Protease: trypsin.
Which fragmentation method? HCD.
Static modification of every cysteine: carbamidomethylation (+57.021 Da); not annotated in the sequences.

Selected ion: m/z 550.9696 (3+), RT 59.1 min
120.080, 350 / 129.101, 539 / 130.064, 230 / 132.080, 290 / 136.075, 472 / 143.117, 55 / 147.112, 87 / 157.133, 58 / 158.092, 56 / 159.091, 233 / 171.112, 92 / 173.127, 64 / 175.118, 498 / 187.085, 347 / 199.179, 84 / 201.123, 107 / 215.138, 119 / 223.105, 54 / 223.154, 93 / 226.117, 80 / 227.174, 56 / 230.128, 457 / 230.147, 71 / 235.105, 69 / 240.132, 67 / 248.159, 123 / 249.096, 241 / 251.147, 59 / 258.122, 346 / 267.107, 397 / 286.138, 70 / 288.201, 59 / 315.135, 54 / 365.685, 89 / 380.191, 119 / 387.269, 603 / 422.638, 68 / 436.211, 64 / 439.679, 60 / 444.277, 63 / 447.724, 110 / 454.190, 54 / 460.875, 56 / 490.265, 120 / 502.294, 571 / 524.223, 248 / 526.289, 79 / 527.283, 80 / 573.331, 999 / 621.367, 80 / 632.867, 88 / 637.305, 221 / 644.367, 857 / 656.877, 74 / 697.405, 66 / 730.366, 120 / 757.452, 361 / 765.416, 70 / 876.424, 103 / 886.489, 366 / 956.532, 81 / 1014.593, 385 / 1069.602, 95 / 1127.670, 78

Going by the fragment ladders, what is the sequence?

The precursor sits at m/z 550.9696 with charge 3+, so the neutral mass is 1649.887 Da.

y ions in order from the C-terminus, measured from water plus a proton (19.018):
y1 175.118: +156.100 = R
y2 288.201: +113.083 = L/I
y3 387.269: +99.068 = V
y4 502.294: +115.025 = D
y5 573.331: +71.037 = A
y6 644.367: +71.036 = A
y7 757.452: +113.085 = L/I
y8 886.489: +129.037 = E
y9 1014.593: +128.104 = K
y10 1127.670: +113.077 = L/I
End of the y ladder to MH+: 523.22 = residues left unassigned

b fragments, read from the N-terminus, starting with one proton (1.007):
b2 258.122: +257.115 = possibly A + W, or E + Q (order not shown)
b4 524.223: +266.101 = possibly E + H (order not shown)
b5 637.305: +113.082 = L/I

Reading, N- to C-terminus: [gap 257.115][gap 266.101]LKELAADVLR (unresolved stretches are given as masses). Leu and Ile weigh the same, so both are written L.

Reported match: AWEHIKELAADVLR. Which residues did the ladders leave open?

- AW: calculated 257.116, observed 257.115
- EH: calculated 266.102, observed 266.101
The whole peptide comes to 1649.889 Da, against 1649.887 measured.

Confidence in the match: confident
Annotation:
* 158.092 = y1-NH3
* 159.091 = imm W
* 175.118 = y1
* 223.154 = int(HI-CO)
* 230.128 = a2
* 249.096 = int(EH-H2O)
* 251.147 = int(HI)
* 258.122 = b2
* 267.107 = int(EH)
* 286.138 = int(ADV)
* 288.201 = y2
* 380.191 = int(EHI)
* 387.269 = y3
* 447.724 = b7++
* 502.294 = y4
* 524.223 = b4
* 573.331 = y5
* 632.867 = y11++
* 637.305 = b5
* 644.367 = y6
* 757.452 = y7
* 876.424 = b7-H2O
* 886.489 = y8
* 1014.593 = y9
* 1127.670 = y10